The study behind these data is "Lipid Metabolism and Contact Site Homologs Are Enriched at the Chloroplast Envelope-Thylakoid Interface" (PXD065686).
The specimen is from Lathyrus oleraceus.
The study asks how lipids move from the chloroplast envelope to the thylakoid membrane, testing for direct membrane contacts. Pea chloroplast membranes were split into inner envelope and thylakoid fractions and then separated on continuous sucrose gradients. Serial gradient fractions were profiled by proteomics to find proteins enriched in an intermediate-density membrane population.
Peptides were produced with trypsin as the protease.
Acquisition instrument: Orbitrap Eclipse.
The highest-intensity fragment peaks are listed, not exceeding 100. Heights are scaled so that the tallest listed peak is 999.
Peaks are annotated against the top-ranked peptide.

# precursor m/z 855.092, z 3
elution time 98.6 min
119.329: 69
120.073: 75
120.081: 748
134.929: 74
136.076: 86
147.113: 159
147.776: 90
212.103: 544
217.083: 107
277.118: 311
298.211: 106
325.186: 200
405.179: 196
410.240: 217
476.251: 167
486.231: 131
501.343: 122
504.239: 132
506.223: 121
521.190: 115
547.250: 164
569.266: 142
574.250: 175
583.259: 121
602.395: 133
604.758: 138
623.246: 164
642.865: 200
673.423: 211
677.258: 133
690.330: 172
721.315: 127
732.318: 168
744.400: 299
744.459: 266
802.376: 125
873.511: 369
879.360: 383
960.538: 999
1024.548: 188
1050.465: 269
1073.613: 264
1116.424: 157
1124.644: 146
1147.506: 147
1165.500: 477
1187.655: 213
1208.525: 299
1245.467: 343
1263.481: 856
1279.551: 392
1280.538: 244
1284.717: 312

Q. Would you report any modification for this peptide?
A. Yes, it has oxidation on M7.

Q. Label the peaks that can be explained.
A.
y9 960.538
b11 1279.551
b7 879.360
y8 873.511
y12 1284.717
b10 1208.525
y7 744.459
y10 1073.613
y11 1187.655
y6 673.423
internal-PLN 325.186
y12²⁺ 642.865
b6 732.318
y1 147.113
y5 602.395
y4 501.343
imm(Y) 136.076

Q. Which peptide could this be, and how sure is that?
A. YPLNEDM(ox)LTDAPNLSEAATQLIK
How sure: very strong

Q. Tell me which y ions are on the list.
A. y1, y4, y5, y6, y7, y8, y9, y10, y11 and y12.

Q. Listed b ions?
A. b6, b7, b10 and b11.

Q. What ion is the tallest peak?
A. Peak m/z 960.538 -> y9: the last 9 residues (SEAATQLIK), charge 1+.

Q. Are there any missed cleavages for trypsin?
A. Zero.